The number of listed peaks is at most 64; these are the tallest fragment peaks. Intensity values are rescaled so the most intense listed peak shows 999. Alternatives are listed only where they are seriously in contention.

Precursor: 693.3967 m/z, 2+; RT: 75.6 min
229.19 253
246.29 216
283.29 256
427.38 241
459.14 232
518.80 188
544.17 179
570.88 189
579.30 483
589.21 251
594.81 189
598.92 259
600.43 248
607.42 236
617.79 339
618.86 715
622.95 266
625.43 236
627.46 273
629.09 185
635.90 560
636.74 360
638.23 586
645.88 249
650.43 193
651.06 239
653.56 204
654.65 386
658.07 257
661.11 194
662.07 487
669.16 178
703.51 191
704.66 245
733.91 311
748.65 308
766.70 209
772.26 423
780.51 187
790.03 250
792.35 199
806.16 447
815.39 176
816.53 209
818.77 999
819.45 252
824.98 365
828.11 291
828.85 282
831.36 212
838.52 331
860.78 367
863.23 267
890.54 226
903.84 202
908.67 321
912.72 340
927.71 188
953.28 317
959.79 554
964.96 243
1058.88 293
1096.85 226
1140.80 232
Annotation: 246.29 y2; 607.42 y5; 704.66 y6; 860.78 y7; 959.79 y8; 1058.88 y9; 229.19 b2; 427.38 b4; 908.67 b8; 1140.80 b10
Top candidate: DLVVVRPEMTVK
Probability correct: 0.99
Alternatives: n/a
Modifications: none | Elemental formula: C61H108N16O18S | Mass error: +2.9 ppm | Intensity explained: 16% | Backbone bonds with an ion: 8 of 11

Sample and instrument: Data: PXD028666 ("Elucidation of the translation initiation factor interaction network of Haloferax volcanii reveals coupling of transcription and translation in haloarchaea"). Organism of origin: Haloferax volcanii. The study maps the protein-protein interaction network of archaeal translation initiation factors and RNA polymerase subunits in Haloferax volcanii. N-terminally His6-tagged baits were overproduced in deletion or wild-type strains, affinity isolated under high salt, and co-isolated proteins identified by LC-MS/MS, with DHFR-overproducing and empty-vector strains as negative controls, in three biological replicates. For digestion, trypsin was used. For these measurements the instrument was LTQ Orbitrap Velos and fragmentation was done by CID. Fragment m/z values are accurate only to about 0.5.